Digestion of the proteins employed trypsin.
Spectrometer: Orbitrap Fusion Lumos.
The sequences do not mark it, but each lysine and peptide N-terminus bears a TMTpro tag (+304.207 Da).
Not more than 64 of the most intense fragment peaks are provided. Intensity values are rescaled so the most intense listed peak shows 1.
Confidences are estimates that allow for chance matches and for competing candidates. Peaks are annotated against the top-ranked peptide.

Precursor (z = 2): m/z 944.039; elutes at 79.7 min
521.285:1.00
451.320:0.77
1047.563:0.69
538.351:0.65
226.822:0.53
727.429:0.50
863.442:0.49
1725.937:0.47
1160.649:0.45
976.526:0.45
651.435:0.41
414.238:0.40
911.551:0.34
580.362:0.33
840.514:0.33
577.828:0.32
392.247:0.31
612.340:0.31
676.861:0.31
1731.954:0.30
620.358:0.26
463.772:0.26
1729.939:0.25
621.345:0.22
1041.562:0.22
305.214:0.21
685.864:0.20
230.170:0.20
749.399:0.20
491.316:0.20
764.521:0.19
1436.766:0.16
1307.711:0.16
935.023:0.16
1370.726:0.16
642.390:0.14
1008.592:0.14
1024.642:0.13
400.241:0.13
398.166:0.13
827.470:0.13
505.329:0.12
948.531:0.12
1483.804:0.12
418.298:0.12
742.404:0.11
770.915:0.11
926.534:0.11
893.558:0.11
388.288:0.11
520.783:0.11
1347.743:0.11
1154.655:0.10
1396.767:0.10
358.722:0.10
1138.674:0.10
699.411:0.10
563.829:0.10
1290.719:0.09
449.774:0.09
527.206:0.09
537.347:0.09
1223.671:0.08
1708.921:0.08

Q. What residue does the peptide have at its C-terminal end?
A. Lysine, K.

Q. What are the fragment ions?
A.
451.320 y1
580.362 y2
727.429 y3
840.514 y4
911.551 y5
1024.642 y6
1138.674 y7
1396.767 y9
392.247 b1
491.316 b2
620.358 b3
749.399 b4
863.442 b5
976.526 b6
1047.563 b7
1160.649 b8
1307.711 b9
1436.766 b10
948.531 a6
305.214 cleaved tag

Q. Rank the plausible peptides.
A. SVEENLALFEK
P(correct): 99%
Apparently also in the isolation window: ISHGQVDLSELGPNADELLSK, charge 3, m/z 944.19; its peaks: b2 505.329, y2 538.351, b3 642.390, y3 651.435, b4 699.411, y4 764.521, b5 827.470, y5 893.558, b6 926.534, y6 1008.592, b7 1041.562, b8 1154.655, y9 1290.719, y10 1347.743, b10 1370.726, b11 1483.804